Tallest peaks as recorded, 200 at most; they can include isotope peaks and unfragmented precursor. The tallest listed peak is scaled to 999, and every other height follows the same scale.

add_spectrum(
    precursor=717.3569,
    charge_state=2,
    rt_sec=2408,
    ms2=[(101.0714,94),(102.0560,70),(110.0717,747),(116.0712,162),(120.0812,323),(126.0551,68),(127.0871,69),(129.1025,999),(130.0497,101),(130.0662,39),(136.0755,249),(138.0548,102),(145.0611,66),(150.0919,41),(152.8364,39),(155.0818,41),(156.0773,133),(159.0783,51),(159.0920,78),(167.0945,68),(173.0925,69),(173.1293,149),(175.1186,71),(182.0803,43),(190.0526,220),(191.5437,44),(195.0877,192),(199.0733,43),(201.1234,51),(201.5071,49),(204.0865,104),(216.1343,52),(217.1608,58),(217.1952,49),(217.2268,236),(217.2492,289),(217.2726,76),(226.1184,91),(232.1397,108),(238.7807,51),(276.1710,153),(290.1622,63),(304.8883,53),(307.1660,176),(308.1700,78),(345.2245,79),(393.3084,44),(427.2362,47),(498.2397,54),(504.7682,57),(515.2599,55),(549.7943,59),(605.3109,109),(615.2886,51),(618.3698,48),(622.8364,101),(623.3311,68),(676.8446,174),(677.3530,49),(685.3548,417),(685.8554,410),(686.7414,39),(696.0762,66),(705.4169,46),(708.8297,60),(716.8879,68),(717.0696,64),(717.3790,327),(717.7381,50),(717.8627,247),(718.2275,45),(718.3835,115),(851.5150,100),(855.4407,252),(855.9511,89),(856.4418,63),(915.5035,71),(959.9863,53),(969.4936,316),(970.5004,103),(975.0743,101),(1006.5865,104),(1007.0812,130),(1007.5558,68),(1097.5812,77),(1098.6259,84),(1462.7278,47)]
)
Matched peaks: E immonium at 102.06, H immonium at 110.07, F immonium at 120.08, y1 at 175.12, b1 at 190.05, y2 at 232.14, y3 at 345.22, b4-CH4SO at 515.26, y5 at 605.31, y10 2+ at 622.84, prec-CH4SO 2+ at 685.35, prec-CH4SO 2+ M+1 at 685.86, y7 at 855.44, y7 M+1 at 856.44, y8 at 969.49, y8 M+1 at 970.50, y9 at 1097.58
Best candidate: [Acetyl]-M[Oxidation]FKNHLEMIGR (firm, 99%)
Modified residues: acetylation on the N-terminus and oxidation on M1; Calculated mass: 1432.6955 Da; Mass error: +2.6 ppm; Matched intensity: 33%; Cleavages seen: 8 of 10; Source protein: Myofilin (HERILL_LOCUS15006, A0A7R8V4S6); Protein positions: 1-11; Taxon: Hermetia illucens; Observed mass: 1432.699 Da; Stretches of unproven order: H5-L6, E7-M8

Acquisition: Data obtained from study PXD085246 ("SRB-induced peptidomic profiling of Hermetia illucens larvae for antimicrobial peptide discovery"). The material is from Hermetia illucens. Experimental condition: material: whole larvae; time: fifth-instar larvae, 24 h after challenge; treatment: untreated control; extract: 8 M urea lysate, ultrafiltration filtrate (peptides). The analysis was done without digesting the sample with a protease. The fragmentation method was HCD, and the measurements were made on Q Exactive HF-X.